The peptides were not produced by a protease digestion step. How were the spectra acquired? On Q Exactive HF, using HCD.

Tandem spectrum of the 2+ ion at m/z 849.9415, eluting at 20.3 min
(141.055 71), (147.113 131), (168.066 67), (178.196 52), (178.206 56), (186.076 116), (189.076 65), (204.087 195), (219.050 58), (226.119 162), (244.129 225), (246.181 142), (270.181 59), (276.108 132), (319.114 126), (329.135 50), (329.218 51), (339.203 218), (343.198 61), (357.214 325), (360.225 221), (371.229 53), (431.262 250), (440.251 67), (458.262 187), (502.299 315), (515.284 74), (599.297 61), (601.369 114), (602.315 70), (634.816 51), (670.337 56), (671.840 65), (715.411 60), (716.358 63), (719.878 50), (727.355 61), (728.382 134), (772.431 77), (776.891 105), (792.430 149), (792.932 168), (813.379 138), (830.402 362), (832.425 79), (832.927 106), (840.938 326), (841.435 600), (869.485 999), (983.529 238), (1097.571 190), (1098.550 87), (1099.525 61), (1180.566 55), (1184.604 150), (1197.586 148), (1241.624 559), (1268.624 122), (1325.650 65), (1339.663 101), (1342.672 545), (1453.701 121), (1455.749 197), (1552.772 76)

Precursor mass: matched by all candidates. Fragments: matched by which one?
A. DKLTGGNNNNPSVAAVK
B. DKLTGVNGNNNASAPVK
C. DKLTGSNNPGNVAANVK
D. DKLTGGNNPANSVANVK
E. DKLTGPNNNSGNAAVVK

Final answer: C, DKLTGSNNPGNVAANVK. Matching b and y ions: 17 for A, 17 for B, 35 for C, 23 for D and 18 for E.

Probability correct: 99%
Annotation: 869.485 [y9] | 841.435 [precursor-NH3++] | 1241.624 [y13] | 1342.672 [y14] | 830.402 [b8] | 840.938 [precursor-H2O++] | 357.214 [b3] | 502.299 [y5] | 431.262 [y4] | 983.529 [y10] | 244.129 [b2] | 360.225 [y3] | 339.203 [b3-H2O] | 1455.749 [y15] | 1097.571 [y11] | 458.262 [b4] | 792.932 [y16++ isotope] | 226.119 [b2-H2O] | 1184.604 [y12] | 792.430 [y16++] | 1197.586 [b12] | 246.181 [y2] | 813.379 [b8-NH3] | 728.382 [y15++] | 147.113 [y1] | 1268.624 [b13] | 1453.701 [b15] | 601.369 [y6] | 776.891 [b16++] | 1339.663 [b14] | 772.431 [y8] | 1552.772 [b16] | 515.284 [b5] | 602.315 [b6] | 440.251 [b4-H2O] | 671.840 [y14++] | 1325.650 [y14-NH3] | 716.358 [b7] | 599.297 [b12++] | 343.198 [y3-NH3] | 727.355 [b15++] | 715.411 [y7] | 670.337 [b14++] | 1180.566 [b12-NH3] | 329.218 [a3] | 634.816 [b13++]